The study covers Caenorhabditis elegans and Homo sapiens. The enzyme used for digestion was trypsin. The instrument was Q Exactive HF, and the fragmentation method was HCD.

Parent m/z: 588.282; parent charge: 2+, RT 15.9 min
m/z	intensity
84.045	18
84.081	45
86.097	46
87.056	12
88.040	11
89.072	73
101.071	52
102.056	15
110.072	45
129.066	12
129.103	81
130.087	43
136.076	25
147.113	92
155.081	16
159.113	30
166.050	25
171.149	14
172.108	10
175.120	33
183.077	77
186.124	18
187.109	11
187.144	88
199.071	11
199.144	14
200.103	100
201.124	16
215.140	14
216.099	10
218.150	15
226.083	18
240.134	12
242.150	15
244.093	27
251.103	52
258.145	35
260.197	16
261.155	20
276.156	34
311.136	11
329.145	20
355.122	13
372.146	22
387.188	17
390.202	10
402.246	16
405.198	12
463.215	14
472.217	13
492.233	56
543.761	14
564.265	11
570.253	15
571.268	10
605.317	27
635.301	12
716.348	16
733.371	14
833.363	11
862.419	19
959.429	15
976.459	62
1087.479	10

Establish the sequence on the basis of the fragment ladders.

The neutral mass is 1174.549 Da for the 2+ precursor at m/z 588.282.

The y series goes from the C-terminus, and its starting value is water plus a proton (19.018):
y1 147.113: +128.095 = K
y2 276.156: +129.043 = E
y3 405.198: +129.042 = E
y4 492.233: +87.035 = S
y5 605.317: +113.084 = L/I
y6 733.371: +128.054 = Q
y7 862.419: +129.048 = E
y8 976.459: +114.040 = N
Final y -> MH+: 199.10 = a gap that may be A + Q (this step gives no order)

So far the sequence reads {199.10}NEQLSEEK, with masses in place of the unread parts. Any L could be I.

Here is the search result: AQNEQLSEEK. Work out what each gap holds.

199.10 = AQ (calculated 199.096)
Calculated mass 1174.547 Da; observed 1174.549 Da.

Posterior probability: 99%
Fragment annotation: 84.045 -> immonium E-H2O; 84.081 -> immonium K-NH3; 86.097 -> immonium L/I; 87.056 -> immonium N; 101.071 -> immonium Q; 102.056 -> immonium E; 129.103 -> y1-H2O; 130.087 -> y1-NH3; 147.113 -> y1; 172.108 -> a2; 183.077 -> b2-NH3; 200.103 -> b2; 201.124 -> internal LS; 216.099 -> internal NE-CO; 226.083 -> internal NE-H2O; 242.150 -> internal QL; 244.093 -> internal NE; 258.145 -> y2-H2O; 276.156 -> y2; 387.188 -> y3-H2O; 405.198 -> y3; 492.233 -> y4; 543.761 -> y9-H2O²⁺; 605.317 -> y5; 716.348 -> y6-NH3; 733.371 -> y6; 862.419 -> y7; 959.429 -> y8-NH3; 976.459 -> y8